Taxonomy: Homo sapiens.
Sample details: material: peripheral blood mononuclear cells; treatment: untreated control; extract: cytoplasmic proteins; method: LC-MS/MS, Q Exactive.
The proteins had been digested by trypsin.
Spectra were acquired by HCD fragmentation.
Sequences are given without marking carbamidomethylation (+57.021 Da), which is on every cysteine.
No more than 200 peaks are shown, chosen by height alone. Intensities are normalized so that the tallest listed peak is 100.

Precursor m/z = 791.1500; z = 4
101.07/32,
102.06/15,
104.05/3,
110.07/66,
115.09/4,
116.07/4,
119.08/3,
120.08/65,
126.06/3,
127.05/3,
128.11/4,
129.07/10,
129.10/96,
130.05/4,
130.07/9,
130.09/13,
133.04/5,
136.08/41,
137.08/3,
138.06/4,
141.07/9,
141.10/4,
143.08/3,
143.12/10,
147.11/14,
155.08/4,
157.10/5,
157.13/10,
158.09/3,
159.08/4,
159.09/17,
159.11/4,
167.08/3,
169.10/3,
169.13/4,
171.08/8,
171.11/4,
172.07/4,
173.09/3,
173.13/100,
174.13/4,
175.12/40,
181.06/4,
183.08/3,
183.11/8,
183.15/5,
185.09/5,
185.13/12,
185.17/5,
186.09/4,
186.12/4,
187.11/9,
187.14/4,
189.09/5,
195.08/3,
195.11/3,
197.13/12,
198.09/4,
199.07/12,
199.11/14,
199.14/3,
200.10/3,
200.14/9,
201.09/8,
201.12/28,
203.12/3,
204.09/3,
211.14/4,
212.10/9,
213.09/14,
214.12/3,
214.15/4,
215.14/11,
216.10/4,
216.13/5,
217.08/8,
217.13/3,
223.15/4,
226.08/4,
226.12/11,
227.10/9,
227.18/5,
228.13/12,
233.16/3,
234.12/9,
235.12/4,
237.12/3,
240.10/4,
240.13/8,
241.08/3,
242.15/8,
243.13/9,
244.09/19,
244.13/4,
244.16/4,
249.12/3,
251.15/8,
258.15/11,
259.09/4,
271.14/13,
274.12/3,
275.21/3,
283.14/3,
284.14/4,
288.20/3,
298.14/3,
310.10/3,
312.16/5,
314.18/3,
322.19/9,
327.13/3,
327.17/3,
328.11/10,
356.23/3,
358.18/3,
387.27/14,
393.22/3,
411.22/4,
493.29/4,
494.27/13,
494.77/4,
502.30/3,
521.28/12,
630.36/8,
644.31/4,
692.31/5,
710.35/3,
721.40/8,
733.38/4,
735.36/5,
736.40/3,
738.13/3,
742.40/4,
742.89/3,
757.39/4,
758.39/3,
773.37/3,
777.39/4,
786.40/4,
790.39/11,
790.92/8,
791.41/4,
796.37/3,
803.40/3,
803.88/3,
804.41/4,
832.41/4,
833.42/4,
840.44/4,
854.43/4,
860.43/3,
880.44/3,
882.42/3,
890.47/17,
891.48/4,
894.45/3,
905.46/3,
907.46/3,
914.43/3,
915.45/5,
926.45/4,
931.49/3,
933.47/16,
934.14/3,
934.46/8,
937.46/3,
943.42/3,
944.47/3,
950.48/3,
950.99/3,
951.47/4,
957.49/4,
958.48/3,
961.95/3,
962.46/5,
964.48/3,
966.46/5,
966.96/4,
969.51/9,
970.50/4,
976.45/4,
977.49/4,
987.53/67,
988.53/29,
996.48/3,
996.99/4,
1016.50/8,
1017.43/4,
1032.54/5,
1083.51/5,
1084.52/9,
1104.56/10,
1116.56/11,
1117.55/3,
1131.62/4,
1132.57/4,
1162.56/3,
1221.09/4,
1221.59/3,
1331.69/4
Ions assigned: y1 175.12, y2 288.20, y3 387.27, y4 502.30, y6 630.36, y8 890.47, y9 987.53, y9²⁺ 494.27, y10 1116.56, y12 1331.69, y16²⁺ 880.44, y18²⁺ 966.46, y23²⁺ 1221.09, b2 201.12, b3 258.15, b7 721.40, b9 933.47, b10 1032.54, b11 1131.62, b29³⁺ 996.48, y1-NH3 158.09, y9-H2O 969.51, b2-H2O 183.11, b3-H2O 240.13, a2 173.13, GAD internal 244.09, GNV internal 271.14, PDV internal 312.16, PPY internal 358.18, PDVV internal 411.22, imm Q 101.07, imm E 102.06, imm H 110.07, imm Y 136.08, imm Y 13C 137.08, a2 13C 174.13, y9²⁺ 13C 494.77, y8 13C 891.48, y18²⁺ 13C 966.96, y9 13C 988.53, y23²⁺ 13C 1221.59
Matches:
- SLGNVIHPDVVVN[+0.9840]GGQDQSKEPPYGADVLR, probability 0.75
- SLGNVIHPDVVVNGGQ[+0.9840]DQSKEPPYGADVLR, probability 0.10
- SLGNVIHPDVVVNGGQDQ[+0.9840]SKEPPYGADVLR, probability 0.05
Localization is not certain.
Taxon: Homo sapiens | Precursor neutral mass: 3160.571 Da